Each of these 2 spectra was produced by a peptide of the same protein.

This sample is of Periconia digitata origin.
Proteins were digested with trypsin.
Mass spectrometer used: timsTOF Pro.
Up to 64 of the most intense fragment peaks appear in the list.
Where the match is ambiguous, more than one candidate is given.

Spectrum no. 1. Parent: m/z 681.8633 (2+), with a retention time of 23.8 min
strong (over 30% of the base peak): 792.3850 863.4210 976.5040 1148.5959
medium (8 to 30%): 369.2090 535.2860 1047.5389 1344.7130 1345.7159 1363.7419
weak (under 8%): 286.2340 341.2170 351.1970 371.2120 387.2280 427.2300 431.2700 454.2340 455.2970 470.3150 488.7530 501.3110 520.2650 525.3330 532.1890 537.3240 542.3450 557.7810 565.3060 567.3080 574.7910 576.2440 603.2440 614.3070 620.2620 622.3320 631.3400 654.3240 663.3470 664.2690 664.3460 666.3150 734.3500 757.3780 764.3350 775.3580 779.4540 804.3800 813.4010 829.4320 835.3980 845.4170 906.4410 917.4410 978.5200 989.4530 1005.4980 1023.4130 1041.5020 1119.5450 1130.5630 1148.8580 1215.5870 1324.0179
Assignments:
535.29	y5
663.35	y6
792.39	y7
863.42	y8
976.50	y9
488.75	y9++
1047.54	y10
1148.60	y11
574.79	y11++
631.34	y12++
387.23	b4
775.36	y7-NH3
845.42	y8-H2O
1130.56	y11-H2O
622.33	y12-H2O++
369.21	b4-H2O
Top candidate: TLTALAEQGYAPK, confident, 99%

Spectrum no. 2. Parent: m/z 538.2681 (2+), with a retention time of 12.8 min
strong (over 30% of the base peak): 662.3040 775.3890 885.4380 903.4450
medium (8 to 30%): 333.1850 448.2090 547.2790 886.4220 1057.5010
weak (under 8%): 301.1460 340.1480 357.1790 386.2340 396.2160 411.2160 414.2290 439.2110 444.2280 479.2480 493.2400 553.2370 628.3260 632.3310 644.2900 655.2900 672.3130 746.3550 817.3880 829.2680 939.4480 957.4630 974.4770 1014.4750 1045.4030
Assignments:
333.19	y3
448.21	y4
547.28	y5
662.30	y6
775.39	y7
903.45	y8
974.48	y9
301.15	b3
414.23	b4
628.33	b6
644.29	y6-H2O
885.44	y8-H2O
886.42	y8-NH3
957.46	y9-NH3
396.22	b4-H2O
386.23	a4
Top candidate: TAQIDVDTGR, confident, 99%

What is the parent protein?
Amino acid permease/ SLC12A domain-containing protein (PDIGIT_LOCUS15159, A0A9W4XSH6).

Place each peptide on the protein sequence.
TLTALAEQGYAPK (371-383), TAQIDVDTGR (530-539).

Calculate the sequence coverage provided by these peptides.
Out of 568 residues, 23; that is 4%.